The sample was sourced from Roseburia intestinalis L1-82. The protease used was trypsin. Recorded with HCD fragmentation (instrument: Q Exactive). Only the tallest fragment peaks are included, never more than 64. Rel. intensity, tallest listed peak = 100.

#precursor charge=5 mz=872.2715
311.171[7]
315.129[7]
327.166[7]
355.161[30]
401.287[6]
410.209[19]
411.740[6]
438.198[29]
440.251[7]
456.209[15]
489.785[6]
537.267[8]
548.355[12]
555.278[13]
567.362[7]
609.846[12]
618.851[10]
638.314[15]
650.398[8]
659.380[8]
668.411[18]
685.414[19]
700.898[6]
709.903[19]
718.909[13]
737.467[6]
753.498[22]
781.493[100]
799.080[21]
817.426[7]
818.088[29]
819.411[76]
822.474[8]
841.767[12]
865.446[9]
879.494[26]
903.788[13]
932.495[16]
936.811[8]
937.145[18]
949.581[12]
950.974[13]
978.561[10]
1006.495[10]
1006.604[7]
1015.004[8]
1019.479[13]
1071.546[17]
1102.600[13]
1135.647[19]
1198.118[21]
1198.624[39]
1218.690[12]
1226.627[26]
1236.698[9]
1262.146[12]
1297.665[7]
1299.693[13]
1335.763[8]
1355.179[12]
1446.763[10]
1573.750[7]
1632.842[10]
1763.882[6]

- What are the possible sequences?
  1) LRPTVTIPAGETVTLVDAAGPGVIQHMWFTGYVGHHFIIR	99%

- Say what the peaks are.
  311.171,internal GPGV
315.129,internal DAAG
355.161,internal PAGE
401.287,y3
411.740,y6++
440.251,y7++
456.209,internal PAGET
489.785,y8++
548.355,y4
555.278,internal PAGETV
567.362,b5
609.846,b12-H2O++
618.851,b12++
650.398,b6-H2O
659.380,b13-H2O++
668.411,b6
685.414,y5
709.903,b14-H2O++
718.909,b14++
753.498,a7
781.493,b7
799.080,y20+++
818.088,y21+++
822.474,y6
841.767,y22+++
865.446,y23+++
879.494,y7
903.788,y24+++
936.811,y25+++
937.145,y25+++ 13C
949.581,b9
950.974,y15++
978.561,y8
1006.495,y16-NH3++
1006.604,b10
1015.004,y16++
1071.546,y17++
1135.647,b11
1198.118,y20++
1198.624,y20++ 13C
1218.690,b12-H2O
1226.627,y21++
1236.698,b12
1262.146,y22++
1297.665,y23++
1299.693,y11
1335.763,b13
1355.179,y24++
1446.763,y12
1632.842,y13
1763.882,y14

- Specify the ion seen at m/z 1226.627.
  It is y21++ at m/z 1226.627: the last 21 residues (GPGVIQHMWFTGYVGHHFIIR), charge 2+.

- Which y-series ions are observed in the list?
  y3, y4, y5, y6, y7, y8, y11, y12, y13, y14, y15, y16, y17, y20, y21, y22, y23, y24 and y25.